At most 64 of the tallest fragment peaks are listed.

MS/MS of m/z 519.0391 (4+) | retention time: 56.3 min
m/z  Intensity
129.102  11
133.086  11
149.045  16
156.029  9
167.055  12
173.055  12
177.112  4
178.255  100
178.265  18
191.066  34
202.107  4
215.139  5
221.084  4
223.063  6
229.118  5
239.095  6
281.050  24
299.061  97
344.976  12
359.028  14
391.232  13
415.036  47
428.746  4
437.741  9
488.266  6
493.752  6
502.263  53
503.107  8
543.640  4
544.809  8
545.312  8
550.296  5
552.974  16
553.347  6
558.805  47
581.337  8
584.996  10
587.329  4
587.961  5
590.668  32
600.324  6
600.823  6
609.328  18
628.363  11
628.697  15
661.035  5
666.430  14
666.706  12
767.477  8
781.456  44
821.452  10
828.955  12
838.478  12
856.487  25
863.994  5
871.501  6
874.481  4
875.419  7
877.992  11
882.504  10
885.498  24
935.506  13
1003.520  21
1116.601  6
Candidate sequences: {"KPERSYLEITPSRVILDG": "very likely"}
Modifications: none; Monoisotopic mass: 2072.1266 Da; Precursor error: +0.3 ppm; Intensity explained: 40%; Source protein: Inter-alpha-trypsin inhibitor heavy chain H5 (ITIH5, Q86UX2); Measured neutral mass: 2072.127 Da
Marked peaks: 173.055 -> y2-H2O+ | 191.066 -> y2+ | 428.746 -> y8++ | 437.741 -> b7++ | 493.752 -> b8-NH3++ | 502.263 -> b8++ | 550.296 -> b9-NH3++ | 552.974 -> b14+++ | 553.347 -> internal PSRVI | 558.805 -> b9++ | 590.668 -> b15+++ | 609.328 -> b10++ | 628.363 -> b16+++ | 628.697 -> b16+++ iso1 | 666.430 -> internal PSRVIL | 666.706 -> b17+++ | 828.955 -> b14++ | 838.478 -> y8-H2O+ | 856.487 -> y8+ | 874.481 -> b7+ | 885.498 -> b15++ | 1003.520 -> b8+ | 1116.601 -> b9+

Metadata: Source species: Homo sapiens. Peptides analyzed as is, no protease digest. MS2 spectra: HCD, acquired on Orbitrap Fusion Lumos.